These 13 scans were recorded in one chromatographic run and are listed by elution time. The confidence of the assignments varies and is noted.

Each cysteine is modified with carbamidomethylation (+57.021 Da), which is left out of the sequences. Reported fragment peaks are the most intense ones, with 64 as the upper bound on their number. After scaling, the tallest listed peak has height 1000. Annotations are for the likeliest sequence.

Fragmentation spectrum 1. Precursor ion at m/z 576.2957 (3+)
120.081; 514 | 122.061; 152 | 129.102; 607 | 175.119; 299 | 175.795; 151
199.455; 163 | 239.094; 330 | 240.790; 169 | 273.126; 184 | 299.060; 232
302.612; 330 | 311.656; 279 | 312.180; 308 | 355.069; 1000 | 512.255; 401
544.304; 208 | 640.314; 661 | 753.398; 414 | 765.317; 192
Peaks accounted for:
- y1, 175.119
- y2, 312.180
- y4, 512.255
- y5, 640.314
- y6, 753.398
- b5, 544.304
- y5-H2O^2+, 311.656
Candidate peptides:
#1 VSTKQEETALQAEHR, 0.90
Elemental formula: C71H119N23O27 | Error: +0.4 ppm | Bond coverage: 6 of 14

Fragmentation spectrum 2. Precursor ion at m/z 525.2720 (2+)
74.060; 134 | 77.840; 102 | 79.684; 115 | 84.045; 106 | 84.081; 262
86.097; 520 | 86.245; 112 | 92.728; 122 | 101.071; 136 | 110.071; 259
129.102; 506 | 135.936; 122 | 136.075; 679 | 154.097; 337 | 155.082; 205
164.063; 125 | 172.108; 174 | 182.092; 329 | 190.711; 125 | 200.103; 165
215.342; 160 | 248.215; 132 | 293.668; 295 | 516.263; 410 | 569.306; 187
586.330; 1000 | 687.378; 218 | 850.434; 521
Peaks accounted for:
- y5, 586.330
- y5^2+, 293.668
- y6, 687.378
- y7, 850.434
- b2, 200.103
- y5-NH3, 569.306
- b2-H2O, 182.092
- a1, 101.071
- a2, 172.108
- p-H2O^2+, 516.263
- imm. T, 74.060
- imm. Q-NH3, 84.045
- imm. L/I, 86.097
- imm. Y, 136.075
Candidate peptides:
#1 QAYTPINRS, 0.90
Elemental formula: C45H72N14O15 | Error: -0.7 ppm | Bond coverage: 3 of 8

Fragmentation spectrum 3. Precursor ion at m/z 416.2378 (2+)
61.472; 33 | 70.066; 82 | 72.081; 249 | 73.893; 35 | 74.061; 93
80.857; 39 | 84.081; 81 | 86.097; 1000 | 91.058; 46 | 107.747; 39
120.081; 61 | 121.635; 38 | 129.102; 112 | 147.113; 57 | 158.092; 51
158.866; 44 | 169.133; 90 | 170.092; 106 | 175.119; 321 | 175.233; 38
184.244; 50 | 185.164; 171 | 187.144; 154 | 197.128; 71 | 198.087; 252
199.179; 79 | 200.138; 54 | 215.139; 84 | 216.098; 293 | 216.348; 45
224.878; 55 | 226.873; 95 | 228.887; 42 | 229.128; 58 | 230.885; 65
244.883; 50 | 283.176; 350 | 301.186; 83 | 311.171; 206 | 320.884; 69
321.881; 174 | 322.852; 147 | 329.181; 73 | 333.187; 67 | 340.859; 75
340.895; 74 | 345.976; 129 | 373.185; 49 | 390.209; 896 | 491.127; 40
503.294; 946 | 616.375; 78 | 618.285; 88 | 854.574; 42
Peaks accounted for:
- y1, 175.119
- y3, 333.187
- y4, 390.209
- y5, 503.294
- y6, 616.375
- b3, 216.098
- b4, 329.181
- y1-NH3, 158.092
- y2-NH3, 229.128
- y4-NH3, 373.185
- b3-H2O, 198.087
- b4-H2O, 311.171
- a4, 301.186
- int TL-CO, 187.144
- int TL-H2O, 197.128
- int TL, 215.139
- imm. T, 74.061
- imm. L/I, 86.097
Candidate peptides:
#1 GGTLIGSAR, 0.99
Elemental formula: C34H62N12O12 | Error: +0.0 ppm | Bond coverage: 5 of 8

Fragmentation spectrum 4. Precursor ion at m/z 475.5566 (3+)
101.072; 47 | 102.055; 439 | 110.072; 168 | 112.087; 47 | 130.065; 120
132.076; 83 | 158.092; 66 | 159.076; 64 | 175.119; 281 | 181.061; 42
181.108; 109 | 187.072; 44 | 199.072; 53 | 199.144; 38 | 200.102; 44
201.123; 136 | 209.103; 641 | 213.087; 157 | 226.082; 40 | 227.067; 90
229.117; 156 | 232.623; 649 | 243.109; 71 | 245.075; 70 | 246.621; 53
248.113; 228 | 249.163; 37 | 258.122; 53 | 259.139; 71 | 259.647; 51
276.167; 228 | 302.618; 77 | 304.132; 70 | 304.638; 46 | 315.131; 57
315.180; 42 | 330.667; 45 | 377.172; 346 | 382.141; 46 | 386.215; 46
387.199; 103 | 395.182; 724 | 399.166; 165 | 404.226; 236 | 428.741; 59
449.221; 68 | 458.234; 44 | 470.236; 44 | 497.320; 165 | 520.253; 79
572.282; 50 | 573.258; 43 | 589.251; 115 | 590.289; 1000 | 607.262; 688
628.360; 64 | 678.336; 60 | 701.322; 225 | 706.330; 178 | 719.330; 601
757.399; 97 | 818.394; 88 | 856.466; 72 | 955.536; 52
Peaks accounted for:
- y1, 175.119
- y2, 276.167
- y3, 404.226
- y5, 590.289
- y6, 719.330
- y7, 818.394
- b2, 209.103
- b3, 395.182
- b4^2+, 246.621
- b5, 607.262
- b5^2+, 304.132
- b6, 706.330
- y1-NH3, 158.092
- y2-NH3, 259.139
- y3-H2O, 386.215
- y3-NH3, 387.199
- y4-NH3, 458.234
- y5-H2O, 572.282
- y5-NH3, 573.258
- y6-H2O, 701.322
- b3-H2O, 377.172
- b5-H2O, 589.251
- a2, 181.108
- a6, 678.336
- int DA-CO, 159.076
- int DA, 187.072
- int AQ, 200.102
- int VE-CO, 201.123
- int PD, 213.087
- int ED-H2O, 227.067
- int VE, 229.117
- int ED, 245.075
- int AW, 258.122
- int DAQ, 315.131
- int WPD, 399.166
- imm. Q, 101.072
- imm. E, 102.055
- imm. H, 110.072
- imm. R-NH3, 112.087
Candidate peptides:
#1 HAWPDVEDAQTR, 0.99
Elemental formula: C61H89N19O21 | Error: -0.0 ppm | Bond coverage: 9 of 11
Likely also present: NQVEVVEMPKPR/3 at m/z 475.92, with b2 243.109, y4 497.320, y5 628.360, y6 757.399, y7 856.466, y8 955.536

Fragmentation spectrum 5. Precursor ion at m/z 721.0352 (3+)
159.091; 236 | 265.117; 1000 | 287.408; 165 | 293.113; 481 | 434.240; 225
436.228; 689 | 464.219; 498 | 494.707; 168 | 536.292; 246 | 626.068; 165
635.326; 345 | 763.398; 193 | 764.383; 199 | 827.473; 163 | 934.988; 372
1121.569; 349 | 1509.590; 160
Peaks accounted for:
- y3, 434.240
- y6, 763.398
- y10, 1121.569
- y18^2+, 934.988
- b2, 293.113
- b9^2+, 464.219
- b15^2+, 764.383
- a2, 265.117
- imm. W, 159.091
Candidate peptides:
#1 YESGKGPHAITSGIEVTWTK, 0.90
Elemental formula: C97H149N25O31 | Error: -0.6 ppm | Bond coverage: 6 of 19

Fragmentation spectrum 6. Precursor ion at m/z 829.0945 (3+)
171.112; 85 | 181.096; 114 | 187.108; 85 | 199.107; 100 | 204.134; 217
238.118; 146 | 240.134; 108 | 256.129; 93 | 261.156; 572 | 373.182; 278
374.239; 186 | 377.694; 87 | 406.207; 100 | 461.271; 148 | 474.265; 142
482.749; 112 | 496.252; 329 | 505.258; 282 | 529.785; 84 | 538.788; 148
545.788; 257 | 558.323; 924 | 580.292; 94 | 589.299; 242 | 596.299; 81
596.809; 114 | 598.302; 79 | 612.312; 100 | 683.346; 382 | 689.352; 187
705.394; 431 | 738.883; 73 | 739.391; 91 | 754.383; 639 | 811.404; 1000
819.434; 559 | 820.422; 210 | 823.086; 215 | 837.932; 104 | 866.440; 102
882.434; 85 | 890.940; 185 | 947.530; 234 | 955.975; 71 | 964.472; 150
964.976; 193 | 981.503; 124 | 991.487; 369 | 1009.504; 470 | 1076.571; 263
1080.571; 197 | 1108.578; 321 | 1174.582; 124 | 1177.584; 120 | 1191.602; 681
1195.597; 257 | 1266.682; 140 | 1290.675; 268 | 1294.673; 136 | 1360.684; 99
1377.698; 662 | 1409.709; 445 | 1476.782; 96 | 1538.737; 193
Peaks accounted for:
- y2, 204.134
- y3, 261.156
- y4, 374.239
- y5, 461.271
- y6, 558.323
- y7, 705.394
- y8, 819.434
- y9, 947.530
- y9^2+, 474.265
- y10, 1076.571
- y10^2+, 538.788
- y11, 1191.602
- y11^2+, 596.299
- y12, 1290.675
- y13, 1377.698
- y13^2+, 689.352
- y14, 1476.782
- y14^2+, 738.883
- y16^2+, 837.932
- y17^2+, 866.440
- b3, 373.182
- b6, 612.312
- b7, 683.346
- b8, 754.383
- b8^2+, 377.694
- b9, 811.404
- b9^2+, 406.207
- b11, 1009.504
- b11^2+, 505.258
- b12, 1108.578
- b13, 1195.597
- b13^2+, 598.302
- b14, 1294.673
- b15, 1409.709
- b16, 1538.737
- b18^2+, 890.940
- b19^2+, 964.472
- y2-NH3, 187.108
- y10-H2O^2+, 529.785
- y11-NH3, 1174.582
- y13-NH3, 1360.684
- b11-H2O, 991.487
- b11-H2O^2+, 496.252
- b12-H2O^2+, 545.788
- b13-H2O, 1177.584
- b13-H2O^2+, 589.299
- b18-NH3^2+, 882.434
- b19-NH3^2+, 955.975
- a11, 981.503
- a12, 1080.571
- a14, 1266.682
- p-H2O^3+, 823.086
- int LG, 171.112
- int PT-H2O, 181.096
- int PT, 199.107
- int GPT-H2O, 238.118
- int PAA, 240.134
- int GPT, 256.129
- y14^2+ isotope, 739.391
- b19^2+ isotope, 964.976
Candidate peptides:
#1 SERPAAAAGPTVSVDEKNFPSLGGK, 0.99
Elemental formula: C107H173N31O37 | Error: +0.3 ppm | Bond coverage: 18 of 24

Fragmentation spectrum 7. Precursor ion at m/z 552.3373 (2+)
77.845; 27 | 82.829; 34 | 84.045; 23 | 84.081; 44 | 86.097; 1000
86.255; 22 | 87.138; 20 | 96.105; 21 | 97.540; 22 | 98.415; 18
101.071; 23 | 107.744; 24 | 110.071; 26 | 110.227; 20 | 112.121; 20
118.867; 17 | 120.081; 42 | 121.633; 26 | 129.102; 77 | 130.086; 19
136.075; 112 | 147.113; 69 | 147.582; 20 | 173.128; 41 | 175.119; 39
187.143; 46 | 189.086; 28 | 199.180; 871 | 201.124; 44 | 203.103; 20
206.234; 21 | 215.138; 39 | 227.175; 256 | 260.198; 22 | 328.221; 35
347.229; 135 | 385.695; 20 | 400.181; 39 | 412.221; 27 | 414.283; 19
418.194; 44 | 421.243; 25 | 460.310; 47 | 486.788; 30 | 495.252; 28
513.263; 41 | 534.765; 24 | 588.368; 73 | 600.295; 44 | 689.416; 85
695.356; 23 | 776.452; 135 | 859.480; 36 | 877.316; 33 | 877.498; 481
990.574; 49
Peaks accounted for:
- y1, 147.113
- y2, 260.198
- y3, 347.229
- y4, 460.310
- y6, 588.368
- y7, 689.416
- y8, 776.452
- y9, 877.498
- y10, 990.574
- b2, 227.175
- b3, 328.221
- y1-H2O, 129.102
- y1-NH3, 130.086
- y9-H2O, 859.480
- y10-H2O^2+, 486.788
- a2, 199.180
- int LS-CO, 173.128
- int IT-CO, 187.143
- int TS, 189.086
- int LS, 201.124
- int IT, 215.138
- imm. K-NH3, 84.081
- imm. L/I, 86.097
Candidate peptides:
#1 IITSTGALSLK, 0.99
Elemental formula: C49H90N12O16 | Error: +0.2 ppm | Bond coverage: 9 of 10

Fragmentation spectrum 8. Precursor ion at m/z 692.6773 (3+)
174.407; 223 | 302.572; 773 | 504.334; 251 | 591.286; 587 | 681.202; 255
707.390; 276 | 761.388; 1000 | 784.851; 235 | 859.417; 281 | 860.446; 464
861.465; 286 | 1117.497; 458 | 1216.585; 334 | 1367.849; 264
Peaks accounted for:
- y6, 591.286
- y8, 761.388
- y9, 860.446
- b9, 1117.497
- b10, 1216.585
Candidate peptides:
#1 VNDDEKWMVVVGISSQGGR, 0.60
#2 none of these, 0.40

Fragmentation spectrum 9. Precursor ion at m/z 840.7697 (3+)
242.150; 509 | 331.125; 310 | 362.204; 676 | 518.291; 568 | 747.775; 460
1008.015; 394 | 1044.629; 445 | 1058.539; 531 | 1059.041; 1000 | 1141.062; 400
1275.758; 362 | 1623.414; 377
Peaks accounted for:
- y3, 362.204
- y5, 518.291
- y18^2+, 1008.015
- y19^2+, 1058.539
- b3, 242.150
- y19^2+ isotope, 1059.041
Candidate peptides:
#1 GALYTFVRPEPAEESELLGVSQK, 0.60
#2 none of these, 0.40

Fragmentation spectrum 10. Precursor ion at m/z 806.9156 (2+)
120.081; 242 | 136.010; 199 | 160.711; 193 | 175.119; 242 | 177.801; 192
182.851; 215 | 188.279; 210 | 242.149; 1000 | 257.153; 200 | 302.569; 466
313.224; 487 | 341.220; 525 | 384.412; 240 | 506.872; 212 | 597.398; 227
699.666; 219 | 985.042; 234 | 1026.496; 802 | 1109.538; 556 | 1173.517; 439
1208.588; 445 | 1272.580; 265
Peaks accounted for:
- y1, 175.119
- y9, 1026.496
- y10, 1173.517
- y11, 1272.580
- b3, 242.149
- b4, 341.220
- y10-CH4SO, 1109.538
- a4, 313.224
- imm. F, 120.081
Candidate peptides:
#1 AGLVVM(+15.99)GGESNFLFR, 0.90
Elemental formula: C72H113N19O21S | Error: +5.4 ppm | Bond coverage: 5 of 14

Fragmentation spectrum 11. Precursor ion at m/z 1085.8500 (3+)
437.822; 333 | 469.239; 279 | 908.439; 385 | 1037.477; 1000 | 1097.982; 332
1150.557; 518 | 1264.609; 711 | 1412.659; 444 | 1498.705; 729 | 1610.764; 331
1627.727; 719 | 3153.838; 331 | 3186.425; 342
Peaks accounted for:
- y7, 908.439
- y8, 1037.477
- y9, 1150.557
- y10, 1264.609
- y12, 1498.705
- y13, 1627.727
- b16-H2O, 1610.764
Candidate peptides:
#1 ANASEDSKVGVDVENIESFNIENETFIER, 0.60
#2 none of these, 0.40

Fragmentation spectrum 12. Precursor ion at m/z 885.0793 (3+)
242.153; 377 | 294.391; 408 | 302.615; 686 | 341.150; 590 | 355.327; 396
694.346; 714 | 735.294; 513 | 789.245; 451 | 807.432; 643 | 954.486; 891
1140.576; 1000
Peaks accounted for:
- y6, 694.346
- y7, 807.432
- y8, 954.486
- y9, 1140.576
Candidate peptides:
#1 NFLM(+15.99)TAGFPGADM(+15.99)GAWFLDSVAFR, 0.60
#2 none of these, 0.40

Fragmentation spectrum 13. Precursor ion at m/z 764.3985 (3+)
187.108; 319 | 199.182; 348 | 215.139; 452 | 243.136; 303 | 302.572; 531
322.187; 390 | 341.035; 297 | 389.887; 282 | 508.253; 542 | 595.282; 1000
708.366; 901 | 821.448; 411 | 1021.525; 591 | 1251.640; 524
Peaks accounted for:
- y2, 322.187
- y4, 508.253
- y5, 595.282
- y6, 708.366
- y7, 821.448
- y9, 1021.525
- y11, 1251.640
- b2, 243.136
- a2, 215.139
Candidate peptides:
#1 ELADLGATAVVTEAELLSGEFR, 0.90
Elemental formula: C100H163N25O36 | Error: +1.9 ppm | Bond coverage: 8 of 21

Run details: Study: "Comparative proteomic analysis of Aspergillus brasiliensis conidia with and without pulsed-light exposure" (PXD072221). Biological source: Aspergillus brasiliensis CBS 101740. Shotgun proteomics compared Aspergillus brasiliensis conidia exposed to a high-fluence pulsed-light treatment (xenon lamp) with untreated conidia, to assess molecular alterations such as oxidative damage. Four biological replicates per condition, label-free. Cleavage enzyme: trypsin. The experiment used Q Exactive HF as its mass spectrometer.